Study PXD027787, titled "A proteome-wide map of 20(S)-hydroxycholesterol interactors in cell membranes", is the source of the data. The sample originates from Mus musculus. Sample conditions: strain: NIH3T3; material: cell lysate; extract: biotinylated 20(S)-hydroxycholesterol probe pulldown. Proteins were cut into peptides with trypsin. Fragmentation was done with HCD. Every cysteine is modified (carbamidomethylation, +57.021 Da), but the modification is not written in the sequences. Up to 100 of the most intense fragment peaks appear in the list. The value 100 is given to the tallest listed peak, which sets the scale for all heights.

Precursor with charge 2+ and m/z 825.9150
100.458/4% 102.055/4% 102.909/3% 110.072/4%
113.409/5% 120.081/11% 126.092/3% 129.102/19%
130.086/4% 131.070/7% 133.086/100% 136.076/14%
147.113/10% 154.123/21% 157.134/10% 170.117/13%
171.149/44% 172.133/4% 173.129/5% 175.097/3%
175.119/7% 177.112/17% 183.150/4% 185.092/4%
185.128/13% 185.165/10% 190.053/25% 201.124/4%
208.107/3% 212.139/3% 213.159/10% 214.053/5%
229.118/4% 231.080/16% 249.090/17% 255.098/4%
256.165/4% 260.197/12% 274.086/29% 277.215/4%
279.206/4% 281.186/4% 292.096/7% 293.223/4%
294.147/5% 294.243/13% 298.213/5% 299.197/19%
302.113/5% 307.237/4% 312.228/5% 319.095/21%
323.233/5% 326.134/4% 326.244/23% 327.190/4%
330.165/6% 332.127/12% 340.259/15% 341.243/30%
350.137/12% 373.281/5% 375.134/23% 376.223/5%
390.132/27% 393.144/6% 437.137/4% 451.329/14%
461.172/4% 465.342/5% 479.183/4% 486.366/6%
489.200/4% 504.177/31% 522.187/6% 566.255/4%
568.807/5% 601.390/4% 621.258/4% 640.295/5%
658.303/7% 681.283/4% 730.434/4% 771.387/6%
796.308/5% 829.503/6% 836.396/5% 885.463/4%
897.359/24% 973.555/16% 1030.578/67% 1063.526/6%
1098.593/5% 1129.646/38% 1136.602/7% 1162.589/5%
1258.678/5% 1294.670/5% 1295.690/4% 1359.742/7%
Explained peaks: 147.11 -> y1 | 260.20 -> y2 | 373.28 -> y3 | 486.37 -> y4 | 601.39 -> y5 | 730.43 -> y6 | 829.50 -> y7 | 973.56 -> y9 | 1030.58 -> y10 | 1129.65 -> y11 | 1258.68 -> y12 | 1359.74 -> y13 | 292.10 -> b2 | 393.14 -> b3 | 522.19 -> b4 | 621.26 -> b5 | 129.10 -> y1-H2O | 130.09 -> y1-NH3 | 274.09 -> b2-H2O | 375.13 -> b3-H2O | 504.18 -> b4-H2O | 330.17 -> internal-TEV | 340.26 -> internal-LIL | 102.06 -> Imm-E
Leading candidate: (carb)-TM(ox)TEVGGSVEDLILK
Match confidence: fairly high, 90%
Runners-up: none
Modified residues: carbamylation on the N-terminus and oxidation on M2
Elemental formula: C69H119N17O27S
Theoretical neutral mass: 1649.8182 Da
Mass error: -1.7 ppm
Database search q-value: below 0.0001
Protein: Cathepsin D (Ctsd, P18242)
Precursor neutral mass: 1649.815 Da
Order not shown by the fragments: T1-M2, G7-S8